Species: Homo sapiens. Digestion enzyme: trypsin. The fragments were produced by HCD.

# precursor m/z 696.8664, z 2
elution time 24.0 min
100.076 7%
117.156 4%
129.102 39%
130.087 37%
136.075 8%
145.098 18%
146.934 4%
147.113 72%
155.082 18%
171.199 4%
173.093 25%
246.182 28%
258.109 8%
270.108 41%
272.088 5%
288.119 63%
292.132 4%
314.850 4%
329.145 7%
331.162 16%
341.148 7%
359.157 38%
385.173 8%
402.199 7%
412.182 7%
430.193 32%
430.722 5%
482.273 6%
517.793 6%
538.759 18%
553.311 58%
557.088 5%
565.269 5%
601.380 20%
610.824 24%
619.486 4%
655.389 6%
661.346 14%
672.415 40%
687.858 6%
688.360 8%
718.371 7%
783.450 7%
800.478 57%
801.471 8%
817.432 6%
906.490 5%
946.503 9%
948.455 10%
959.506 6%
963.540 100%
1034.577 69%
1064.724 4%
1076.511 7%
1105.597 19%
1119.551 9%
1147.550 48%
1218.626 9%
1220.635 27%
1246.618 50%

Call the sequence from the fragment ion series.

Given a precursor m/z of 696.8664 and a charge of 2+, the neutral mass equals 1391.718 Da.

y-ion ladder, read starting at the C-terminus, from H2O plus a proton (19.018):
y1 147.113: +128.095 = K
y2 246.182: +99.069 = V
y? 601.380: +355.198 = a gap of unknown composition
y? 672.415: +71.035 = A
y? 800.478: +128.063 = Q
y? 963.540: +163.062 = Y
y? 1034.577: +71.037 = A
y? 1220.635: +186.058 = a gap that may be A + D, or E + G (this step gives no order)
Last y ion to MH+: 172.09 = a gap that may be A + T (this step gives no order)

Here is the b series, read from the N-terminus and starting from a proton (1.007):
b2 173.093: +172.086 = a gap that may be A + T (this step gives no order)
b3 288.119: +115.026 = D
b4 359.157: +71.038 = A
b5 430.193: +71.036 = A
b? 948.455: +518.262 = a gap of unknown composition
b? 1076.511: +128.056 = Q
b? 1147.550: +71.039 = A
b? 1246.618: +99.068 = V
Taking water and the last b ion from MH+ leaves 128.10 = K

b 948.455 plus y 601.380 differs from the neutral mass plus two protons by 156.10 = R

Combined: <gap 172.086>DAAYQARQAVK. These steps give only the mass of each gap.

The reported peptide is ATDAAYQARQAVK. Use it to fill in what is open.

172.086 = AT (calculated 172.085)
The whole peptide comes to 1391.716 Da, against 1391.718 measured.

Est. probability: 0.99
Assignments: 129.10: y1-H2O | 130.09: y1-NH3 | 136.08: imm(Y) | 145.10: a2 | 147.11: y1 | 155.08: b2-H2O | 173.09: b2 | 246.18: y2 | 258.11: DAA internal | 270.11: b3-H2O | 288.12: b3 | 292.13: YQ internal | 331.16: a4 | 341.15: b4-H2O | 359.16: b4 | 402.20: a5 | 412.18: b5-H2O | 430.19: b5 | 482.27: y8^2 | 517.79: y9^2 | 538.76: b10^2 | 553.31: y10^2 | 565.27: b11-H2O^2 | 601.38: y5 | 610.82: y11^2 | 655.39: y6-NH3 | 661.35: y12^2 | 672.42: y6 | 687.86: p-H2O^2 | 688.36: p-NH3^2 | 783.45: y7-NH3 | 800.48: y7 | 948.46: b9 | 963.54: y8 | 1034.58: y9 | 1076.51: b10 | 1119.55: a11 | 1147.55: b11 | 1218.63: a12 | 1220.64: y11 | 1246.62: b12